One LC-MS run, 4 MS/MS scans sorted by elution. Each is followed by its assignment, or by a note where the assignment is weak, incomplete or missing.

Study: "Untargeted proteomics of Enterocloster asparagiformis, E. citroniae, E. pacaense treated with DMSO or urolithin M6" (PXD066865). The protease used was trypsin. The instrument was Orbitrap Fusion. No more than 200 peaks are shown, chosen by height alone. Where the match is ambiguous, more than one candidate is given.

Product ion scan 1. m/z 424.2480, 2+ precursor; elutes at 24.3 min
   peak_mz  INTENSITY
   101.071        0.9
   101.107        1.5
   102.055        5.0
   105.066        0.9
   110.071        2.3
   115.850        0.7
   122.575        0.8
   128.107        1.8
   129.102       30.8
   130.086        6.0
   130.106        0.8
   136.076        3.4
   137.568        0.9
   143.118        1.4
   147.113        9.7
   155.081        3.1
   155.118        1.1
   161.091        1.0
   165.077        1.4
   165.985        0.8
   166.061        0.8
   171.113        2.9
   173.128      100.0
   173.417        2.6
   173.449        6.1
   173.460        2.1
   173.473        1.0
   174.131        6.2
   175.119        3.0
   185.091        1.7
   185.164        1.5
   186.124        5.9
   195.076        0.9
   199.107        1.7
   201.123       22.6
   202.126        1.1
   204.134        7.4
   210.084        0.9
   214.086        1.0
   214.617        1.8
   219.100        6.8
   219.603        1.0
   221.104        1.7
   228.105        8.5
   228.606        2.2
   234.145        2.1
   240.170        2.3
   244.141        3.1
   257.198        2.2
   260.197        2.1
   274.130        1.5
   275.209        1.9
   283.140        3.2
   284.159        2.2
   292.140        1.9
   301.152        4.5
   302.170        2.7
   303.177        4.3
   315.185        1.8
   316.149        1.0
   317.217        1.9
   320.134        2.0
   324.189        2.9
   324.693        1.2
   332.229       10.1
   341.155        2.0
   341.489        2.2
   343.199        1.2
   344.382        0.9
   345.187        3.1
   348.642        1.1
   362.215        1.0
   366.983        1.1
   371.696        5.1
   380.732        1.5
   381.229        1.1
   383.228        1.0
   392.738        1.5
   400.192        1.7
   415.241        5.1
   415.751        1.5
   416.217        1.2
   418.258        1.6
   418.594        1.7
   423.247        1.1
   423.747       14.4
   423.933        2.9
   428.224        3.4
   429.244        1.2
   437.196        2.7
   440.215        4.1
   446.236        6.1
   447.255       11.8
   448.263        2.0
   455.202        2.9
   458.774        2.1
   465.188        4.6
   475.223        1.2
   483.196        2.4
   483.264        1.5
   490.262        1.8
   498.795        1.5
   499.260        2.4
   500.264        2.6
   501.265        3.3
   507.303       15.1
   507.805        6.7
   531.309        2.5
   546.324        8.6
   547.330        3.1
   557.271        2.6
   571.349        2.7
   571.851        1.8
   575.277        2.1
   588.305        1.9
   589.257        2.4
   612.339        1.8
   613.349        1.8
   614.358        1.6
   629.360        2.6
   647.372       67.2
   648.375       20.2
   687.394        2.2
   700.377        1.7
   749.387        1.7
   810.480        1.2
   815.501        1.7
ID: TVDKSGLK (prob. 30%)
Fragment annotation: imm K at 101.107, y1-H2O at 129.102, y1-NH3 at 130.086, y1-H2O M+1 at 130.106, GL-CO internal at 143.118, y1 at 147.113, GL internal at 171.113, a2 at 173.128, b2 at 201.123, b2 M+1 at 202.126, y2 at 260.197, y6-H2O++ at 315.185, b3 at 316.149, y3 at 317.217, y6++ at 324.189, y6++ M+1 at 324.693, VDK internal at 343.199, precursor-H2O++ at 415.241, y6-H2O at 629.360, y6 at 647.372, y6 M+1 at 648.375

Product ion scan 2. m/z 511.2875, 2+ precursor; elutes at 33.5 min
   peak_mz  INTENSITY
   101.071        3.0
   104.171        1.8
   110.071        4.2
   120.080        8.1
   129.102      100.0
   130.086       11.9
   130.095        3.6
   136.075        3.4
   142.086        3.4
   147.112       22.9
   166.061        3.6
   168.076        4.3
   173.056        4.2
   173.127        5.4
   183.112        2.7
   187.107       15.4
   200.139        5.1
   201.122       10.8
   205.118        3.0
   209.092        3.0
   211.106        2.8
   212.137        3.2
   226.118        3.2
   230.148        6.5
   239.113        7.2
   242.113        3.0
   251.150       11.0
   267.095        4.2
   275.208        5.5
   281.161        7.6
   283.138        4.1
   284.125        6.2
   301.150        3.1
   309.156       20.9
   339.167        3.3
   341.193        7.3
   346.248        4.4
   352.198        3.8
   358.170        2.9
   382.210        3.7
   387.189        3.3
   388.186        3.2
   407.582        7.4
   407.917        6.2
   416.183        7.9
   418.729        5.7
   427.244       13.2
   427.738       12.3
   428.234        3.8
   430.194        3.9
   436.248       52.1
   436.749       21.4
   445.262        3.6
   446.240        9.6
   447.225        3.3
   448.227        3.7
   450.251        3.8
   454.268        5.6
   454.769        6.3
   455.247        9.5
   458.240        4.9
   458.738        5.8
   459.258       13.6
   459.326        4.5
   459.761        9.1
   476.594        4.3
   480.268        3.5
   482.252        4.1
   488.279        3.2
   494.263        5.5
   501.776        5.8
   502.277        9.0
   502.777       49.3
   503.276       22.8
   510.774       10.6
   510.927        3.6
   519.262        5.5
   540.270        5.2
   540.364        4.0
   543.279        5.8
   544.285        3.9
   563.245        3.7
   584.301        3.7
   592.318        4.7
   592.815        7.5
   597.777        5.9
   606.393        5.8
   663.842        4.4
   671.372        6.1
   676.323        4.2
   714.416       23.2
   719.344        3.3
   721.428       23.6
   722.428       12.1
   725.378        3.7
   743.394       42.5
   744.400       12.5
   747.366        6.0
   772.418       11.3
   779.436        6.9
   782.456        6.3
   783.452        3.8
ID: no reliable match

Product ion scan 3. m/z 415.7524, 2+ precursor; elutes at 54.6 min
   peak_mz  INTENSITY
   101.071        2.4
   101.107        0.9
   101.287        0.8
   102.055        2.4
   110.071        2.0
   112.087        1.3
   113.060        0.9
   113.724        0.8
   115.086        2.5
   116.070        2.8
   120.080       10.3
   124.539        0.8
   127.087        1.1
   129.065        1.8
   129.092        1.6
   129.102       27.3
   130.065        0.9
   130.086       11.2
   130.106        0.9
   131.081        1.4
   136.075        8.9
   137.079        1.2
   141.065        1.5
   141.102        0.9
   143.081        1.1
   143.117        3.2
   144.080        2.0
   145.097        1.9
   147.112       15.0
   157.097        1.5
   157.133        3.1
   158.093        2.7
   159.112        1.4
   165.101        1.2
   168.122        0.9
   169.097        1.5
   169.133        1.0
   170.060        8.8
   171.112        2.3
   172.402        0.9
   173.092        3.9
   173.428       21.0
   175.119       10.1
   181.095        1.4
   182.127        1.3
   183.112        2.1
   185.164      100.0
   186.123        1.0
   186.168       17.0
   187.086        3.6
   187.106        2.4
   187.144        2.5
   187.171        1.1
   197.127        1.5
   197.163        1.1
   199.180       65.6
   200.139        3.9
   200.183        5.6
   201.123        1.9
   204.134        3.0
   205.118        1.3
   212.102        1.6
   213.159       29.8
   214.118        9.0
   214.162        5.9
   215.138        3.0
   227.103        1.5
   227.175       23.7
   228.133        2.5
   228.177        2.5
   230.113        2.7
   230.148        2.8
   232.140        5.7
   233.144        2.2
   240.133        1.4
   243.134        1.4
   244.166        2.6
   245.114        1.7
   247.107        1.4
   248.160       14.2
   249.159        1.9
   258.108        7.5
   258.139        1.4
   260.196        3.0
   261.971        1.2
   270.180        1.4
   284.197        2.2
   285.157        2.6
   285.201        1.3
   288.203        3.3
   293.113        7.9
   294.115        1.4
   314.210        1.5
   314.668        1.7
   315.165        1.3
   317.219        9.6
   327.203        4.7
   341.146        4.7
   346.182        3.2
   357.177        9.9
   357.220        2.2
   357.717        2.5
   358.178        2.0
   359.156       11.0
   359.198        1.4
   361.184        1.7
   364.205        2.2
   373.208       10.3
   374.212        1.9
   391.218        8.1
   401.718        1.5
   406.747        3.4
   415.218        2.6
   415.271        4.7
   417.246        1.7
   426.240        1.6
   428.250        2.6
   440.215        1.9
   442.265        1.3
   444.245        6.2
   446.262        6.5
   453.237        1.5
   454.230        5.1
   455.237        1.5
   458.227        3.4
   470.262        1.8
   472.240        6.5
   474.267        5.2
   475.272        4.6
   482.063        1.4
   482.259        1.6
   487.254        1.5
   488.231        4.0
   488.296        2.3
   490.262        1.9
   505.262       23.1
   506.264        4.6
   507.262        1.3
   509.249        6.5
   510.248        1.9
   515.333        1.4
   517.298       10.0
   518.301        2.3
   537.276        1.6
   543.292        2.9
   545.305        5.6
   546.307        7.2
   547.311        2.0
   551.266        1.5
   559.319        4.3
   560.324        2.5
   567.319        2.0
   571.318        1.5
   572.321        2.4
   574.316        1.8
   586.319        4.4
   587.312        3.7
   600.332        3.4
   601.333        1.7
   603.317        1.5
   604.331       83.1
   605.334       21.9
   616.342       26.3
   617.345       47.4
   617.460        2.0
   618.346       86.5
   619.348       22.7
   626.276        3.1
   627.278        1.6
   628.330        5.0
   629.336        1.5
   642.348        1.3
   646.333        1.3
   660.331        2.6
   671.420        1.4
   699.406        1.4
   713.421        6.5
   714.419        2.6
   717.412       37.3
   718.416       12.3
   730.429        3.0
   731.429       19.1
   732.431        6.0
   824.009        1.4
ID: VLTAEGIK (prob. 99%)
Bonds covered: 7 of 7
Order not shown by the fragments: none
Fragment annotation: imm K at 101.107, imm E at 102.055, y1-H2O at 129.102, y1-NH3 at 130.086, y1-H2O M+1 at 130.106, y1 at 147.112, a2 at 185.164, a2 M+1 at 186.168, b2 at 213.159, b2 M+1 at 214.162, AEG internal at 258.108, y2 at 260.196, b3 at 314.210, y3 at 317.219, TAEG internal at 359.156, precursor-H2O++ at 406.747, LTAE internal at 415.218, y4-H2O at 428.250, y4 at 446.262, y5 at 517.298, y5 M+1 at 518.301, y6-H2O at 600.332, y6-H2O M+1 at 601.333, y6 at 618.346, y6 M+1 at 619.348, y7-H2O at 713.421, y7-H2O M+1 at 714.419, y7 at 731.429, y7 M+1 at 732.431

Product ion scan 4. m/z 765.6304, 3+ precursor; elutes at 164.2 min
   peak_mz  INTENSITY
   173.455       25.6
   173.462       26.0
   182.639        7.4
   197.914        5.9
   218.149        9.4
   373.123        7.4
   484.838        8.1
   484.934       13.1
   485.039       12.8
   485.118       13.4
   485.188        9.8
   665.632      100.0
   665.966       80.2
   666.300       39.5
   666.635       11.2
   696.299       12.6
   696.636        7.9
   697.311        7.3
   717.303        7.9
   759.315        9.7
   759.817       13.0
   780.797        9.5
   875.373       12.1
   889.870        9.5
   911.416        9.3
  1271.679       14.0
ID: no confident match